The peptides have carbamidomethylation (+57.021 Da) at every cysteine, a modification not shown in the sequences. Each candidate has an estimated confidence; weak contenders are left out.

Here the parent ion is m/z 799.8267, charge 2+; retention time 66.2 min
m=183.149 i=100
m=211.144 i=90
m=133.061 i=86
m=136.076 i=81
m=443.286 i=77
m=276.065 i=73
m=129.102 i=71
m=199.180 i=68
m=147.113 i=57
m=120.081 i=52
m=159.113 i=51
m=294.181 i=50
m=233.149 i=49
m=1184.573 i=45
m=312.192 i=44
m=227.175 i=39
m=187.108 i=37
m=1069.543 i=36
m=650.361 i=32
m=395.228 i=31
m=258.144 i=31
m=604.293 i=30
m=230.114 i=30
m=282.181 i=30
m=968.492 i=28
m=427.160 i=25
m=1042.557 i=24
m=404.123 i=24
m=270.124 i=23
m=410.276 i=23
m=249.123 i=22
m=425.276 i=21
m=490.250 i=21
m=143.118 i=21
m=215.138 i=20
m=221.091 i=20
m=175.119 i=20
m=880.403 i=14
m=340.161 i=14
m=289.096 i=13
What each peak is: y1 +K = 147.113, y4 +DVE = 490.250, y5 +N = 604.293, y7 +FE = 880.403, b2 +DC = 276.065, b3 +Q = 404.123, y1-H2O = 129.102, y2-H2O = 258.144, imm. F = 120.081
Call: DCQWEFENDVEK, confident
Chemical formula: C68H95N17O26S
Precursor mass error: +2.1 ppm
Cleavages seen: 6 of 11
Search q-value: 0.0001
From protein: Leucine aminopeptidase 2 (LAP2, Q10740)
Organism: Saccharomyces cerevisiae
Stretches of unproven order: D1-C2, W4-E5, F6-E7, D9-E11

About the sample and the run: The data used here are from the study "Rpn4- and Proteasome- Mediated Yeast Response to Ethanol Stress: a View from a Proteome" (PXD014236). Organism: Saccharomyces cerevisiae. The sample: medium: YPD. Cleavage enzyme: trypsin. Mass spectrometer: Q Exactive HF.